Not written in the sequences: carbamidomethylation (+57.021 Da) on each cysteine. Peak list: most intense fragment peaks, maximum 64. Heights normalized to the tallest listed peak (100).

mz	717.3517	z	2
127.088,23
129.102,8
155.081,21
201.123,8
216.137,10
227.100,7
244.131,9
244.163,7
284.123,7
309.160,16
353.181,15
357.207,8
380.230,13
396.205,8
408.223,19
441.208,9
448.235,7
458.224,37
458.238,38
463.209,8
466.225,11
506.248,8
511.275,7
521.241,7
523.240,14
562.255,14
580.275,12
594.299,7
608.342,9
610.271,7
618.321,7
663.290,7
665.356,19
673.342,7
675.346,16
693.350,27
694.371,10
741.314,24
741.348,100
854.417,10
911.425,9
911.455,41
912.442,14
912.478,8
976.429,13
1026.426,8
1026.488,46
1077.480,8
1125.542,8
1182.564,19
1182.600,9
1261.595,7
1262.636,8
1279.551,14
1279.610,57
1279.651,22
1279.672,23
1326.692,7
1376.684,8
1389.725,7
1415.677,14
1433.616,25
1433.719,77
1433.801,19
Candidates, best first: {"GPPGVDGIPGEPGER": "firm"}
Molecular formula: C61H96N18O22; Theoretical neutral mass: 1432.6947 Da; Precursor error: -4.0 ppm; Cleavages seen: 9 of 14; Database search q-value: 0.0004; Protein: Collagen IV NC1 domain-containing protein (TcWFU_000407, A0ABR4QF22); Location: 1863-1877; Measured neutral mass: 1432.689 Da
Annotation: 458.238: y4, 741.348: y7, 911.455: y9, 1026.488: y10, 1125.542: y11, 1182.564: y12, 1279.610: y13, 1376.684: y14, 155.081: b2, 309.160: b4, 408.223: b5, 580.275: b7, 693.350: b8, 441.208: y4-NH3, 1261.595: y13-H2O, 562.255: b7-H2O, 675.346: b8-H2O, 127.088: a2, 380.230: a5, 665.356: a8, 284.123: int(PGE), 466.225: int(PPGVD)

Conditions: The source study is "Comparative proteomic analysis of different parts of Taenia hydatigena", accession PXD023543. This sample is of Taenia hydatigena origin. Enzyme used for proteolysis: trypsin. The instrument used was TripleTOF 5600.